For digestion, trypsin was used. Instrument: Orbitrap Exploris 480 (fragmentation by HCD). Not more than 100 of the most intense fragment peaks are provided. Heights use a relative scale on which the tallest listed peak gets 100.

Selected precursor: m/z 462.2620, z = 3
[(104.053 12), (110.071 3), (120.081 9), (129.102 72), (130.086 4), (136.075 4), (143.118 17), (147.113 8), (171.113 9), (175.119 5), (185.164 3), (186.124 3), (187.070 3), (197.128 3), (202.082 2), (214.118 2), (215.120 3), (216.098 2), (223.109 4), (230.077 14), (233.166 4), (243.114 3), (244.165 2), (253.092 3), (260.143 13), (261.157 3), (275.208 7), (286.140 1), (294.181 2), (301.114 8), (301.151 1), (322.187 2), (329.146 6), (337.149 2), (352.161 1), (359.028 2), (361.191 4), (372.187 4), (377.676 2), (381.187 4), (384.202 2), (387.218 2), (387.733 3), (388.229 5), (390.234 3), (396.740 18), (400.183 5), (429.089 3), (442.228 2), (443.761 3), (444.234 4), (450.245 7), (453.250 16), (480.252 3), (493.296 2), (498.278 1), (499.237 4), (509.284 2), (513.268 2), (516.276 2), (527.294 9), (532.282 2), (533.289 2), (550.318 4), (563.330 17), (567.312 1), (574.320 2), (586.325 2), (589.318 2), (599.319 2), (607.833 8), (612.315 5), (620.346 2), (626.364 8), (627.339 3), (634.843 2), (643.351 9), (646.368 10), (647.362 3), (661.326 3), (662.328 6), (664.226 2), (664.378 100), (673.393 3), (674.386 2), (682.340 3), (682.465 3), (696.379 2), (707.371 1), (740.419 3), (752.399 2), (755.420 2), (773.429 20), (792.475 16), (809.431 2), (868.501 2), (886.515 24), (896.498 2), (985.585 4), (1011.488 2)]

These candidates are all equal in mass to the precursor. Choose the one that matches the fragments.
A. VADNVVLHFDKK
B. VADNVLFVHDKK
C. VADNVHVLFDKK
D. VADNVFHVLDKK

Option B, VADNVLFVHDKK.

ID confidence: very likely, 90%
Interpreted peaks: [(110.071, "Imm-H"), (120.081, "Imm-F"), (129.102, "y1-H2O"), (130.086, "y1-NH3"), (143.118, "a2"), (147.113, "y1"), (171.113, "b2"), (275.208, "y2"), (286.140, "b3"), (301.114, "int. ADN"), (329.146, "int. DNV"), (352.161, "int. VHD"), (372.187, "a4"), (381.187, "int. HDK"), (384.202, "int. FVH"), (387.218, "y6^2"), (390.234, "y3"), (400.183, "b4"), (442.228, "int. DNVL"), (443.761, "y7^2"), (493.296, "y8^2"), (509.284, "y4-H2O"), (527.294, "y4"), (550.318, "y9^2"), (599.319, "y10-NH3^2"), (607.833, "y10^2"), (626.364, "y5"), (634.843, "y11-NH3^2"), (643.351, "y11^2"), (755.420, "y6-H2O"), (773.429, "y6"), (868.501, "y7-H2O"), (886.515, "y7"), (985.585, "y8")]
Apparently also in the isolation window: MKTLQFR (2+, m/z 462.26): y1 175.119, b2 260.143, y2 322.187, b3 361.191, y3 450.245, y4 563.330, y5 664.378, y6 792.475